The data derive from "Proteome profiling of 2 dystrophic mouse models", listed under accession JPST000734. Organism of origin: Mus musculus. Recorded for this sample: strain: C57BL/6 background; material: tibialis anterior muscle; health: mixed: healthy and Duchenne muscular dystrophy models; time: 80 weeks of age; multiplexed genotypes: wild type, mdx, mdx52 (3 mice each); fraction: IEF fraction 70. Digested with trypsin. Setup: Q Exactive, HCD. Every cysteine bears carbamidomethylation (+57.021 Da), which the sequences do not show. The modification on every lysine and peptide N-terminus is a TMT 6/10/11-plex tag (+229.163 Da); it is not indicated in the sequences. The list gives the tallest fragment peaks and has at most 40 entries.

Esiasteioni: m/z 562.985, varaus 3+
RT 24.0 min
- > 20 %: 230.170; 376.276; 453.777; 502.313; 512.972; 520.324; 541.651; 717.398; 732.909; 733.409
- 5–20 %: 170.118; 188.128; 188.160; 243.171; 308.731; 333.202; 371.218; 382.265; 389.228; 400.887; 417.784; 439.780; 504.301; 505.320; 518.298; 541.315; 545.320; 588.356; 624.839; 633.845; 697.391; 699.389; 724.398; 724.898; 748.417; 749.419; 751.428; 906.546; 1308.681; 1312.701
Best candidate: GKFDEM[+15.9949]EK
Est. probability: 0.98
Competing matches: none found
Modifications: oxidation on M6
Matched intensity: 43%
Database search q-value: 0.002
Species: Mus musculus
Order not fixed by the main ion series: G1-D4
Fragment annotation:
- 541.651: parent-CH4SO+++
- 453.777: b4++
- 230.170: tag ion
- 717.398: y4-CH4SO
- 376.276: y1
- 588.356: y3-CH4SO
- 518.298: b5++
- 505.320: y2
- 906.546: b4